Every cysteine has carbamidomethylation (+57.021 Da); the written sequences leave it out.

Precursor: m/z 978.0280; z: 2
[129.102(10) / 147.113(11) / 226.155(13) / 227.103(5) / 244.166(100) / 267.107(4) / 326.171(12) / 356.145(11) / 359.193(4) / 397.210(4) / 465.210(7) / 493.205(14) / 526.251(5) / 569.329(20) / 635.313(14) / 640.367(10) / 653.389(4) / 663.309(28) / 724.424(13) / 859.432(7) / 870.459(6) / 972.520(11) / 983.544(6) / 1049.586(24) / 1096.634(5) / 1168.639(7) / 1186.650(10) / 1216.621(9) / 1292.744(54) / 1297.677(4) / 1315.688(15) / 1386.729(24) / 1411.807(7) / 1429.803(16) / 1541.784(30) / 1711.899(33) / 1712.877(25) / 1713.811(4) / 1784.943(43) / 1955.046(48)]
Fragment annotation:
ion	m/z
y1	147.113
y2	244.166
y3	359.193
y5	569.329
y6	640.367
y8	870.459
y9	983.544
y10	1096.634
y12	1292.744
y13	1429.803
y16	1784.943
b4	397.210
b5	526.251
b6	663.309
b8	859.432
b9	972.520
b11	1186.650
b12	1315.688
b13	1386.729
b16	1711.899
y1-H2O	129.102
y2-H2O	226.155
y13-H2O	1411.807
b11-H2O	1168.639
b12-H2O	1297.677
a6	635.313
parent	1955.046
int PE	227.103
int EH	267.107
int PLN[Deamidated]	326.171
int PEE	356.145
int PEEH	493.205
int PVLLTE	653.389
Possible identities:
* VAPEEHPVLLTEAPLN[Deamidated]PK - 99%
Modified residues: deamidation on N16
Chemical formula: C89H143N21O28
Monoisotopic mass: 1954.0411 Da
Bonds covered: 13 of 17
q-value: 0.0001
Order not fixed by the main ion series: V1-A2, P3-E4, P7-V8, P14-L15

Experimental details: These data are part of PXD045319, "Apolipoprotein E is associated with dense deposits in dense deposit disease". Origin (species): Homo sapiens. Sample conditions: material: laser-microdissected glomeruli (FFPE kidney biopsy). The sample was digested using trypsin.